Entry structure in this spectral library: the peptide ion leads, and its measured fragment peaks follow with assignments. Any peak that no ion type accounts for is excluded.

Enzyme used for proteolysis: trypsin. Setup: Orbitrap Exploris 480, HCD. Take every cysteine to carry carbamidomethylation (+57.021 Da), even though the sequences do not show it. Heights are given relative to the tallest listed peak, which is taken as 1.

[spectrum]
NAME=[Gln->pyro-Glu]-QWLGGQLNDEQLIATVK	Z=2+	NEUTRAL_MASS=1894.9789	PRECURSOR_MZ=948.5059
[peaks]
418.262|1.000 (y4)
129.101|0.942 (y1-H2O)
159.090|0.831 (immonium W)
1130.598|0.767 (y10)
147.111|0.649 (y1)
411.196|0.605 (b3)
1243.666|0.514 (y11)
243.106|0.481 (internal GGQ)
356.190|0.411 (internal QLN)
468.216|0.396 (b4)
347.225|0.382 (y3)
1016.553|0.356 (y9)
171.112|0.350 (internal LG)
186.086|0.326 (internal GQ)
228.132|0.312 (internal LN)
525.242|0.312 (b5)
229.153|0.308 (y2-NH3)
201.122|0.299 (internal TV)
383.202|0.299 (a3)
246.179|0.273 (y2)
130.085|0.269 (y1-NH3)
766.380|0.266 (b7)
531.345|0.253 (y5)
Probability correct: 0.90

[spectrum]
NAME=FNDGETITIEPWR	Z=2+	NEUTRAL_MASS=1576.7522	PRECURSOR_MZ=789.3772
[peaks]
120.080|1.000 (immonium F)
175.118|0.270 (y1)
801.420|0.240 (y6)
1015.556|0.230 (y8)
159.091|0.208 (immonium W)
458.250|0.177 (y3)
914.504|0.129 (y7)
1316.639|0.122 (y11)
1201.604|0.108 (y10)
587.294|0.101 (y4)
Probability correct: 0.90

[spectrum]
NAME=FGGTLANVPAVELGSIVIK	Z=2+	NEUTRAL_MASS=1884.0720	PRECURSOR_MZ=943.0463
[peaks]
1125.680|1.000 (y11)
120.080|0.203 (immonium F)
129.101|0.158 (y1-H2O)
1338.791|0.150 (y13)
1409.832|0.135 (y14)
760.395|0.127 (b8)
345.152|0.126 (b4-H2O)
1224.752|0.109 (y12)
644.298|0.086 (b7-NH3)
363.163|0.084 (b4)
458.236|0.077 (b5-H2O)
529.275|0.077 (b6-H2O)
147.112|0.076 (y1)
397.205|0.074 (internal PAVE)
743.372|0.074 (b8-NH3)
729.482|0.073 (y7)
858.526|0.069 (y8)
742.383|0.065 (b8-H2O)
510.292|0.062 (internal PAVEL)
299.171|0.059 (internal LAN)
262.117|0.059 (b3)
268.163|0.056 (internal VPA)
215.138|0.053 (internal TL)
260.194|0.051 (y2)
Probability correct: 0.99

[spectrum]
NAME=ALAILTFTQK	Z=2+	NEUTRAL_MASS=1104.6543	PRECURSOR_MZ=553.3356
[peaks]
157.132|1.000 (a2)
185.127|0.690 (b2)
120.080|0.396 (immonium F)
256.164|0.326 (b3)
129.101|0.304 (y1-H2O)
737.412|0.249 (y6)
921.535|0.183 (y8)
624.331|0.177 (y5)
376.218|0.141 (y3)
147.112|0.139 (y1)
215.137|0.129 (internal LT)
523.284|0.118 (y4)
850.505|0.097 (y7)
258.142|0.073 (y2-NH3)
197.127|0.070 (internal LT-H2O)
130.086|0.068 (y1-NH3)
275.170|0.064 (y2)
369.247|0.051 (b4)
230.112|0.049 (internal TQ)
Probability correct: 0.99